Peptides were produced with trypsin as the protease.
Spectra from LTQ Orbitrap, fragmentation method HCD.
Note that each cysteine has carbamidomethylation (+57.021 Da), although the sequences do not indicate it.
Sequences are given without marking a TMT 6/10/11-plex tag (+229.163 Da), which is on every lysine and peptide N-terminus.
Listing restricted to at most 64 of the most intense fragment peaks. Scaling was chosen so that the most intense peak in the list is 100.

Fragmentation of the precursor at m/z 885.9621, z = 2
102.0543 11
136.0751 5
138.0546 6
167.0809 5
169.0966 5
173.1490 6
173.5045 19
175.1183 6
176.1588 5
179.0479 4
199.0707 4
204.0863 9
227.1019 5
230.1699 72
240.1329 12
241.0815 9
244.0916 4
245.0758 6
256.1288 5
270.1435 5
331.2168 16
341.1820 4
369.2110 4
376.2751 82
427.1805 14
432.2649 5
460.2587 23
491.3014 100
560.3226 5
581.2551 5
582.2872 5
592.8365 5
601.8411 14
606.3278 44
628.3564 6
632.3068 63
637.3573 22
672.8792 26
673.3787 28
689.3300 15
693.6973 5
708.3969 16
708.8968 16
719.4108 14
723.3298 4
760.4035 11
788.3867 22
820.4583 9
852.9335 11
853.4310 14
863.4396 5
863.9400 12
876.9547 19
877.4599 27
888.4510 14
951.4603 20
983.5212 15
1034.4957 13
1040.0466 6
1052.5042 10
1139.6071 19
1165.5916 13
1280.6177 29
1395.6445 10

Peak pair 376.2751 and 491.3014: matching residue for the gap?
Observed 115.0263, residue mass 115.0269, matched to aspartate (D).

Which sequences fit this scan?
TEGDGVYTLN[Deamidated]DK, 99%

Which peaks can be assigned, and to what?
y1 at 376.2751; y2 at 491.3014; y3 at 606.3278; y4 at 719.4108; y5 at 820.4583; y6 at 983.5212; y8 at 1139.6071; b1 at 331.2168; b2 at 460.2587; b4 at 632.3068; b5 at 689.3300; b7 at 951.4603; b8 at 1052.5042; b9 at 1165.5916; b10 at 1280.6177; b11 at 1395.6445; b8-H2O at 1034.4957; a2 at 432.2649; precursor-H2O²⁺ at 876.9547; imm(E) at 102.0543; imm(Y) at 136.0751; tag ion at 230.1699; precursor-H2O²⁺ 13C at 877.4599

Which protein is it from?
Haptoglobin (HP, P00738), residues 60 to 71 (other genes whose proteins hold it: 1).